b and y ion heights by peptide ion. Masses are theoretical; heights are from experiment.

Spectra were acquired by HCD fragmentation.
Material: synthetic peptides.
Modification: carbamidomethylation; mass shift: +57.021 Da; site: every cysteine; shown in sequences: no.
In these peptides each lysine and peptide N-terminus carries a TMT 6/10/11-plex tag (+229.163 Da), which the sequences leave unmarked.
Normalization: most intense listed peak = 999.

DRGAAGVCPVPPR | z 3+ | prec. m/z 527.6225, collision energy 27
m/z 175.119 (I 110) = y1
m/z 185.116 (I 20) = y3(2+)
m/z 251.153 (I 50) = b2(2+)
m/z 272.172 (I 20) = y2
m/z 279.664 (I 10) = b3(2+)
m/z 283.176 (I 140) = y5(2+)
m/z 315.182 (I 20) = b4(2+)
m/z 345.197 (I 40) = b1
m/z 350.701 (I 40) = b5(2+)
m/z 363.192 (I 200) = y6(2+)
m/z 369.224 (I 320) = y3
m/z 379.211 (I 50) = b6(2+)
m/z 428.746 (I 190) = b7(2+)
m/z 468.293 (I 60) = y4
m/z 508.761 (I 999) = b8(2+)
m/z 557.287 (I 80) = b9(2+)
m/z 565.346 (I 799) = y5
m/z 606.821 (I 709) = b10(2+)
m/z 618.835 (I 100) = y12(2+)
m/z 655.348 (I 30) = b11(2+)
m/z 700.394 (I 20) = b5
m/z 703.874 (I 60) = b12(2+)
m/z 725.376 (I 180) = y6
m/z 757.415 (I 20) = b6
m/z 824.445 (I 20) = y7
m/z 856.484 (I 110) = b7
m/z 881.466 (I 30) = y8
m/z 952.503 (I 20) = y9
m/z 1016.514 (I 40) = b8
m/z 1080.562 (I 20) = y11

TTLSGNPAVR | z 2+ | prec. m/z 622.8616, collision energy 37
m/z 175.119 (I 559) = y1
m/z 274.187 (I 40) = y2
m/z 331.218 (I 210) = b1
m/z 432.266 (I 160) = b2
m/z 442.277 (I 110) = y4
m/z 545.350 (I 170) = b3
m/z 556.320 (I 20) = y5
m/z 613.342 (I 130) = y6
m/z 632.382 (I 160) = b4
m/z 689.403 (I 230) = b5
m/z 700.374 (I 220) = y7
m/z 803.446 (I 999) = b6
m/z 813.458 (I 190) = y8
m/z 900.499 (I 60) = b7
m/z 914.505 (I 370) = y9
m/z 971.536 (I 310) = b8
m/z 1070.604 (I 210) = b9

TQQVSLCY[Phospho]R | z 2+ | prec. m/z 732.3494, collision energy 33
m/z 175.119 (I 809) = y1
m/z 331.218 (I 769) = b1
m/z 418.149 (I 300) = y2
m/z 459.276 (I 529) = b2
m/z 578.179 (I 270) = y3
m/z 587.335 (I 609) = b3
m/z 686.403 (I 909) = b4
m/z 773.435 (I 639) = b5
m/z 778.295 (I 999) = y5
m/z 877.364 (I 430) = y6
m/z 886.520 (I 539) = b6
m/z 1005.422 (I 140) = y7
m/z 1046.550 (I 390) = b7
m/z 1133.481 (I 150) = y8
m/z 1289.580 (I 290) = b8